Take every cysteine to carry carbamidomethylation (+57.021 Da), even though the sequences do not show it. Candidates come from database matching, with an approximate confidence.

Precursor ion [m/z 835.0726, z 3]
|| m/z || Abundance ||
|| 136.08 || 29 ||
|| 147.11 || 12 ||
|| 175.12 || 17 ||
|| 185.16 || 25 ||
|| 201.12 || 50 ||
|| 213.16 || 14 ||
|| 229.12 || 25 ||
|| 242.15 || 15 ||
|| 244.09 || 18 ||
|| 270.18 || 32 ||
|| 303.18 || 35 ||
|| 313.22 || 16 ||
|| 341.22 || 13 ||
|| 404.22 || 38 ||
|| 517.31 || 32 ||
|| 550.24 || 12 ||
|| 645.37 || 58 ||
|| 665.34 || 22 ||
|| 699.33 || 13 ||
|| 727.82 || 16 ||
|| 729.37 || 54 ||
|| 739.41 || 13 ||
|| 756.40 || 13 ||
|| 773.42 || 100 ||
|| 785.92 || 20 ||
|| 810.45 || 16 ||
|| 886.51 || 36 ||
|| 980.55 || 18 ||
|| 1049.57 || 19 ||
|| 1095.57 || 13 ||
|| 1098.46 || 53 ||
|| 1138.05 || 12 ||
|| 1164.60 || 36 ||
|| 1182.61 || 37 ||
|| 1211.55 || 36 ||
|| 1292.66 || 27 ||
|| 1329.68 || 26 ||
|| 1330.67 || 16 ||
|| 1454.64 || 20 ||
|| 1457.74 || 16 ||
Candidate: DITATN(+0.98)HTNEIQDYLQQLTGAR
Confidence: low, 50%
Runners-up: DITATNHTN(+0.98)EIQDYLQQLTGAR, low, 50%
Protein match: Glutaredoxin-1 (GLRX, P35754)
Interpreted peaks under the best match:
136.08: immonium Y
175.12: y1
201.12: a2
229.12: b2
242.15: internal-IQ
244.09: internal-NE
303.18: y3
404.22: y4
517.31: y5
645.37: y6
727.82: b13^2+
756.40: y7-17
773.42: y7
886.51: y8
1049.57: y9
1098.46: b10
1138.05: y20^2+
1164.60: y10
1211.55: b11
1292.66: y11
1454.64: b13

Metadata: The sample is from Homo sapiens. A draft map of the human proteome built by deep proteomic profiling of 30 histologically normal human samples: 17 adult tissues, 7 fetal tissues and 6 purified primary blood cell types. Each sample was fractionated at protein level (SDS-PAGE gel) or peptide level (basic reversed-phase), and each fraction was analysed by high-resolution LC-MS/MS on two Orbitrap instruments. Recorded for this sample: clinical group: histologically normal; time: adult; material: liver; extract: basic reversed-phase peptide fractionation; method: basic reversed-phase fractionation, LTQ Orbitrap Velos; fraction: 17. MS/MS fragmentation: HCD.